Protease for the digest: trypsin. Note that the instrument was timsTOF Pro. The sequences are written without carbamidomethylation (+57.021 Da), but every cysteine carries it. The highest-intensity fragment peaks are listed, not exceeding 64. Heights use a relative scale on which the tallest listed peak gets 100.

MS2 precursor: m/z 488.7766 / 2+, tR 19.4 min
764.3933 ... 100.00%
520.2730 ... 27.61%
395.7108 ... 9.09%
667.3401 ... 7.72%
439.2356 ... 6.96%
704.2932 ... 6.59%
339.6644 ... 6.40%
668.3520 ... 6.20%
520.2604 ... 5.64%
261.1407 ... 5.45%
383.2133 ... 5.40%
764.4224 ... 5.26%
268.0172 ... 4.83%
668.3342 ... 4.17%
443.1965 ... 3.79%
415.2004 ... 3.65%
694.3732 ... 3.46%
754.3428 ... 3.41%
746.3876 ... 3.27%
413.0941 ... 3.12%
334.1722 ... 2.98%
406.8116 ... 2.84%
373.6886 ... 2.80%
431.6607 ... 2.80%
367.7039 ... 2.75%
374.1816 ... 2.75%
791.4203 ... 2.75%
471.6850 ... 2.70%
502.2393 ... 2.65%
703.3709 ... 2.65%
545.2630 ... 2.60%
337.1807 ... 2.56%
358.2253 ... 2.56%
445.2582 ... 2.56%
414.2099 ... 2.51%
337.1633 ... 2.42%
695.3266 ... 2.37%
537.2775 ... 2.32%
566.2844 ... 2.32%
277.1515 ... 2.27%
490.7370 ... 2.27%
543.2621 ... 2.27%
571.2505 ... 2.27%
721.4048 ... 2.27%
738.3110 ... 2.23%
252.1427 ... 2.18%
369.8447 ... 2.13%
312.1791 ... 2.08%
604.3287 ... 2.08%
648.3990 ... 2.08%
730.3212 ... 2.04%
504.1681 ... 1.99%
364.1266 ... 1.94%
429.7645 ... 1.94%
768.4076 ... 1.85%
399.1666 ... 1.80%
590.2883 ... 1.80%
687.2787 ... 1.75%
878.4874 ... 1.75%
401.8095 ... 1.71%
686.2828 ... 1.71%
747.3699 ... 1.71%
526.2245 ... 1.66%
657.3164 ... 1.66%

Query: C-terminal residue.
Residue: arginine (R).

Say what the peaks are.
312.1791 [y2+], 383.2133 [y3+], 520.2730 [y4+], 667.3401 [y5+], 334.1722 [y5++], 764.3933 [y6+], 747.3699 [y6-NH3+], 374.1816 [y6-NH3++]

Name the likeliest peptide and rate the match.
VLPFHAHR 0.99

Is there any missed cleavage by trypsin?
No missed sites.

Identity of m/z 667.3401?
The identity of the m/z 667.3401 peak is y5+: the last 5 residues (FHAHR), charge 1+.

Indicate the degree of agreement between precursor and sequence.
The error is -1.7 ppm, given a calculated m/z of 488.7774.